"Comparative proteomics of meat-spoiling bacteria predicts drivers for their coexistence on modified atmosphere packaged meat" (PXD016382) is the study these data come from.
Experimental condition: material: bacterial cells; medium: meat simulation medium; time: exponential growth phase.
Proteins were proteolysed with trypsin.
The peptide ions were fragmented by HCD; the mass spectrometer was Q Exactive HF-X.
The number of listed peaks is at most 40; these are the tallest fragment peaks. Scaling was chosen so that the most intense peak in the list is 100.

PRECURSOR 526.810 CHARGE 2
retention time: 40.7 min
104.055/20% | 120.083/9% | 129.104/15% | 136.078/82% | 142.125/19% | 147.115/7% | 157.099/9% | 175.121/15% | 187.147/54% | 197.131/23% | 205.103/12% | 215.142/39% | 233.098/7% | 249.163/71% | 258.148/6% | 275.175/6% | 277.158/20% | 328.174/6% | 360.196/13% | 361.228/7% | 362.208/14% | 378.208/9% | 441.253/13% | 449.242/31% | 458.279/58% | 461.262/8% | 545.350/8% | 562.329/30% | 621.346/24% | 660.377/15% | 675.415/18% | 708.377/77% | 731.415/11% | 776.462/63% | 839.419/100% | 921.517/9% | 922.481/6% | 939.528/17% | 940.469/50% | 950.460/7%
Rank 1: IYTLISSQK, almost certain, 99%
Molecular formula: C48H81N11O15 | Explained intensity: 42% | Backbone bonds with an ion: 8 of 8 | Neutral mass: 1051.605 Da | Residues the ladder does not order: none
Fragment assignments:
147.115	y1+
275.175	y2+
362.208	y3+
449.242	y4+
562.329	y5+
675.415	y6+
776.462	y7+
939.528	y8+
277.158	b2+
378.208	b3+
129.104	y1-H2O+
258.148	y2-NH3+
921.517	y8-H2O+
461.262	y8-H2O++
360.196	b3-H2O+
249.163	a2+
136.078	imm(Y)
Likely interfering peptide: ITMSYPSVR (2+), giving y1+ 175.121, b2+ 215.142, y4+ 458.279, y5+ 621.346, y6+ 708.377, y7+ 839.419, y8+ 940.469